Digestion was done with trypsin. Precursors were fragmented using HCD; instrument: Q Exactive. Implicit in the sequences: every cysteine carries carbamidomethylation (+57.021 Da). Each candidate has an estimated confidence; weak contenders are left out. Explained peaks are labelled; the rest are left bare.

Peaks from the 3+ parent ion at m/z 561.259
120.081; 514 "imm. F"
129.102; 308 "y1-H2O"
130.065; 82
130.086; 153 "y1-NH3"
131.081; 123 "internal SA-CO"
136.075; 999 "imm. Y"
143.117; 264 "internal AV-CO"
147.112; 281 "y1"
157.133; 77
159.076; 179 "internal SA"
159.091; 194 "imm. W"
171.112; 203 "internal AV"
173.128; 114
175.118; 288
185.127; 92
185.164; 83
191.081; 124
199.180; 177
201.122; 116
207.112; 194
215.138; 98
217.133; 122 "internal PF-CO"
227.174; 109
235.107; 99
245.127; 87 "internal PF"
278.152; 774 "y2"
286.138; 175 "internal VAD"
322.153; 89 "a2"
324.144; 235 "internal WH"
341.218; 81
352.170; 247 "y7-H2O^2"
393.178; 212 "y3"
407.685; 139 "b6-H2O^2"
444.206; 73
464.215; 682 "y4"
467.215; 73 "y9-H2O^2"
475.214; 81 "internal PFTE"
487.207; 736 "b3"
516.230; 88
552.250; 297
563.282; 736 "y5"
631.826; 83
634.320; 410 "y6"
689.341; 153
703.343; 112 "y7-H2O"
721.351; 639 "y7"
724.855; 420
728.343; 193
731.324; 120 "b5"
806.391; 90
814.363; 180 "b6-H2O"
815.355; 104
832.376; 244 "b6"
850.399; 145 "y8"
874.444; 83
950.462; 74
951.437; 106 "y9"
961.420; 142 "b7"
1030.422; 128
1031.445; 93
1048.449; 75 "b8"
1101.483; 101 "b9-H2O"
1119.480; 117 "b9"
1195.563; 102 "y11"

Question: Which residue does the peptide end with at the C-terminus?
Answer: K, lysine.

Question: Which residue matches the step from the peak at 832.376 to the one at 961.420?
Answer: The spacing of 129.044 matches glutamate (E), whose residue mass is 129.043.

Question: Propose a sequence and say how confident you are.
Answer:
#1 YWHPFTESAVADMK, probability 99%

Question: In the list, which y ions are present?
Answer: y1, y2, y3, y4, y5, y6, y7, y8, y9 and y11.